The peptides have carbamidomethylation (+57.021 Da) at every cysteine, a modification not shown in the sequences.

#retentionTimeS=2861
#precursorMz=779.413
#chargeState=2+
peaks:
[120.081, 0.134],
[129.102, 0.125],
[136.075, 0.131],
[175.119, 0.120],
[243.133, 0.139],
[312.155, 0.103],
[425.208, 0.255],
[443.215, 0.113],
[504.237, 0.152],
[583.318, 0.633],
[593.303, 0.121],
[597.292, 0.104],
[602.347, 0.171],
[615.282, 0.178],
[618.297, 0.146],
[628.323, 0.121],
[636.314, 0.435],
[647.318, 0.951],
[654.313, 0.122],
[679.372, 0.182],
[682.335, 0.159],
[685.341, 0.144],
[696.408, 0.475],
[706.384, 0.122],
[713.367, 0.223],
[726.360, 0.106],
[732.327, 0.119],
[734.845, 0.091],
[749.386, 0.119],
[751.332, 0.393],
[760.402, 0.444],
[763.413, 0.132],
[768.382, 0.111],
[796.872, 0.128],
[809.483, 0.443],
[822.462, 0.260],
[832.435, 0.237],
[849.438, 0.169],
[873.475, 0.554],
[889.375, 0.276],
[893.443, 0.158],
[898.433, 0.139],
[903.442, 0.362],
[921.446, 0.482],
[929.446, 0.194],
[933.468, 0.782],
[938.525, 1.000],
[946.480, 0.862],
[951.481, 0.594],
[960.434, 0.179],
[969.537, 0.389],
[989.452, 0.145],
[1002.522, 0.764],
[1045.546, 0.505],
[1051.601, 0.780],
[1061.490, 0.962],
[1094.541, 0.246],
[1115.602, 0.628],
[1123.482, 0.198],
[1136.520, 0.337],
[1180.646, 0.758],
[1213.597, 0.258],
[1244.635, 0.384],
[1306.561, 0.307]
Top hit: EAIELEILPLM(+15.99)DR, probability 0.99
Molecular formula: C68H116N16O23S
Monoisotopic mass: 1556.8120 Da
Share of listed intensity explained: 35%
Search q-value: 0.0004
Protein match: Adenylosuccinate lyase (PPAR00522_LOCUS1278, A0A7S0Y9W8)
Precursor neutral mass: 1556.811 Da
Assignments: [(938.525, "y8-CH4SO"), (647.318, "y5"), (1002.522, "y8"), (583.318, "y5-CH4SO"), (1115.602, "y9"), (873.475, "y7"), (696.408, "y6-CH4SO"), (760.402, "y6"), (809.483, "y7-CH4SO"), (1244.635, "y10"), (425.208, "b4-H2O"), (679.372, "y11++"), (685.341, "b6"), (706.384, "y12-NH3++"), (175.119, "y1"), (443.215, "b4")]

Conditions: In terms of species, the sample is from Polytomella sp. SAG 198.80. Sample conditions: strain: SAG 198.80; material: cells; medium: HBP medium with butyrate (1 gC/L); time: exponential growth phase. Digestion was done with trypsin. The experiment used Q Exactive HF as its mass spectrometer.